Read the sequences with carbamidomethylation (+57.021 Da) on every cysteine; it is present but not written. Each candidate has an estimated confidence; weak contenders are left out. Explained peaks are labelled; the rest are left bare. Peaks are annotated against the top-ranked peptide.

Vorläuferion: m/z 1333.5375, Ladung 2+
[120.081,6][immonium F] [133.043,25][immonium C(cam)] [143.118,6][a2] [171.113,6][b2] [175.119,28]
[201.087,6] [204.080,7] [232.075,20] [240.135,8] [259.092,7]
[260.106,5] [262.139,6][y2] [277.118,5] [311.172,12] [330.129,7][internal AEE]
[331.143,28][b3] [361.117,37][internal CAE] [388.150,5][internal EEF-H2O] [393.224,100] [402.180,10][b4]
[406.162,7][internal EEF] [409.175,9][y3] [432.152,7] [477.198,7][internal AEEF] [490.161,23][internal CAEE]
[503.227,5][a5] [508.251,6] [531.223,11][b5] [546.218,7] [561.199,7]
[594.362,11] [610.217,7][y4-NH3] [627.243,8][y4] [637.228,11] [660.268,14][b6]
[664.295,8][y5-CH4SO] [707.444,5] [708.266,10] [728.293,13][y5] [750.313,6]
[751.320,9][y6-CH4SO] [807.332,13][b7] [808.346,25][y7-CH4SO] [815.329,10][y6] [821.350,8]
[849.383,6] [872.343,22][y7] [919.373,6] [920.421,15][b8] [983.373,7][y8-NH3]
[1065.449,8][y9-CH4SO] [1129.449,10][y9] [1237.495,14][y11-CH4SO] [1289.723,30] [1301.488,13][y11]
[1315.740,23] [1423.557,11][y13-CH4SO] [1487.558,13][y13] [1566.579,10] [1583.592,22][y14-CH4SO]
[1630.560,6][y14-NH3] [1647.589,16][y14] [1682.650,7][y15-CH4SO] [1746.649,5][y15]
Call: AVCAEEFLVCGEGDEQGSTW[Dioxidation]M[Oxidation]DK
Conf.: 0.90
Lower-ranked matches: none close
Formula: C109H164N28O44S3
Error: -0.5 ppm
Bond coverage: 17 of 22

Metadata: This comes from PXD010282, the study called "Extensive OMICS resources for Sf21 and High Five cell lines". Organisms in this study: Spodoptera frugiperda and Trichoplusia ni. Recorded for this sample: strain: Sf21; material: cells; extract: tryptic peptides, high pH reversed-phase prefractionated; method: MaxQuant Andromeda peak list, HCD FTMS. The peptides result from digestion with trypsin. Where isotope peaks gave a fragment's charge, it was converted to its singly charged m/z.